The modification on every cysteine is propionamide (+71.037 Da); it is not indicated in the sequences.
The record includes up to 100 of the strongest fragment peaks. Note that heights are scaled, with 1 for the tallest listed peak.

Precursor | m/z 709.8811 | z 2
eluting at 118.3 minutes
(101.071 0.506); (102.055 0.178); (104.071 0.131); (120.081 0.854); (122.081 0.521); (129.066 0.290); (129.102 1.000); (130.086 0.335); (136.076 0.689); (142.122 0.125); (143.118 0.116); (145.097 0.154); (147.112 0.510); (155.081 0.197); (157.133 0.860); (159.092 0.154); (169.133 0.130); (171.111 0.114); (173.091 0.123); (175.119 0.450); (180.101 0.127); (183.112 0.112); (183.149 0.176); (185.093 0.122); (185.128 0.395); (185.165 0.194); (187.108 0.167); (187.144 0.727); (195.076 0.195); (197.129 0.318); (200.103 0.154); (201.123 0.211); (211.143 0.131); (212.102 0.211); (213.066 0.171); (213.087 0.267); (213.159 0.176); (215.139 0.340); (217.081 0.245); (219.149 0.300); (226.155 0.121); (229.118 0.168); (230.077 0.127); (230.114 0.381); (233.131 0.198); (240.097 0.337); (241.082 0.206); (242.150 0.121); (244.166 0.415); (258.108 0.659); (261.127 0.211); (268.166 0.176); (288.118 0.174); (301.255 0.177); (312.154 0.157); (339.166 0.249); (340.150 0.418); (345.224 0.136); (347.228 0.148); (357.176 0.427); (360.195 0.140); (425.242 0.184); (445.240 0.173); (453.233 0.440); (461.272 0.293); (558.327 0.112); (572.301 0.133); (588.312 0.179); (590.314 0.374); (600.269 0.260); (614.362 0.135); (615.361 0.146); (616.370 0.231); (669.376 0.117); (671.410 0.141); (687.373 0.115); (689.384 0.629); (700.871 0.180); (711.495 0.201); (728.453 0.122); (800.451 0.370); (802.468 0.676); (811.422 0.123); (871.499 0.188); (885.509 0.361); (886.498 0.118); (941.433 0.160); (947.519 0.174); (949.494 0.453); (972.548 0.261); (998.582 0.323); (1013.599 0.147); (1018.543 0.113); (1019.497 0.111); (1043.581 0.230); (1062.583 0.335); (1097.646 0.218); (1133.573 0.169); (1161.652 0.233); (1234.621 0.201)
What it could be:
1. AITDAFELLSNPK: 99%
Formula: C64H103N15O21; Calculated monoisotopic mass: 1417.7453 Da; Precursor error: +1.7 ppm; Matched intensity: 24%; Bonds covered: 10 of 12; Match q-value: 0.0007; Protein: J domain-containing protein (PANT1444_LOCUS919, A0A7S0HBW0); Protein positions: 152-164; Order not fixed by the main ion series: A1-I2, S10-N11
Fragment matches:
ion	m/z
y1-H2O	129.10
a2	157.13
F immonium	120.08
y1	147.11
y2	244.17
b2	185.13
y7	800.45
y1-NH3	130.09
y11	1234.62
prec-H2O^2	700.87
E immonium	102.06
b3-H2O	268.17
y8	947.52
y4	445.24
y10	1133.57
y6	671.41
y2-H2O	226.16
y9	1018.54
y5	558.33

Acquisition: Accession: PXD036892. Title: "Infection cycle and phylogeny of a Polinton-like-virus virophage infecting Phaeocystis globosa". Viral lysates: SDS lysis, SDS-PAGE and in-gel trypsin digestion, 60 min gradient. Cells: SDS lysis, bead beating and sonication, S-Trap in-solution trypsin digestion, 120 min gradient. Nano-LC-MS/MS on Q Exactive Plus or HF, positive mode, data-dependent HCD. Experimental condition: method: Q Exactive HF. Peptides were generated by digestion with trypsin. Fragmentation technique: HCD.